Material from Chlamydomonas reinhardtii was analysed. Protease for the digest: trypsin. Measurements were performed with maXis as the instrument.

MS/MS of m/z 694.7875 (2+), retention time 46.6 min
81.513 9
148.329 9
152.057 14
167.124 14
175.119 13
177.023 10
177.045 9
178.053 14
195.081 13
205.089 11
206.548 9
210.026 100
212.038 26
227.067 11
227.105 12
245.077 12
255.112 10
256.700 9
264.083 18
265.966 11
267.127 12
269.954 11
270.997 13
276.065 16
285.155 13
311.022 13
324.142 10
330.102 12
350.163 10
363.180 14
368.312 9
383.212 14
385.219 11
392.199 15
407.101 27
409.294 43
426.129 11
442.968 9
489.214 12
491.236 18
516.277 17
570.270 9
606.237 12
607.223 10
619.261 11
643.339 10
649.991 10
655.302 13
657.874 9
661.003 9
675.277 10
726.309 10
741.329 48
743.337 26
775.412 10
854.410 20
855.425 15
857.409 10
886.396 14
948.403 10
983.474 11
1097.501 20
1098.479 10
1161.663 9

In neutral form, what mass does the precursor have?
1387.560 Da, calculated as (m/z − 1.00728) × 2.

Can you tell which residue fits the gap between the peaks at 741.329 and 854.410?
The spacing comes out at 113.081. That corresponds to leucine or isoleucine (L/I), residue mass 113.084.

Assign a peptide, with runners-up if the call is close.
  MC[Carbamidomethyl]DQLSYQMGR, 99%

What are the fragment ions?
175.119 is y1, 363.180 is y3, 491.236 is y4, 741.329 is y6, 854.410 is y7, 1097.501 is y9, 407.101 is b3, 264.083 is a2

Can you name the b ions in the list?
b3.

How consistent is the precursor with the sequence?
Against the calculated m/z of 694.7914, the error is -5.6 ppm.

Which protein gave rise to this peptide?
RNA helicase (CHLRE_01g021600v5, A0A2K3E652), residues 385 to 395.

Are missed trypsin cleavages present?
It has none.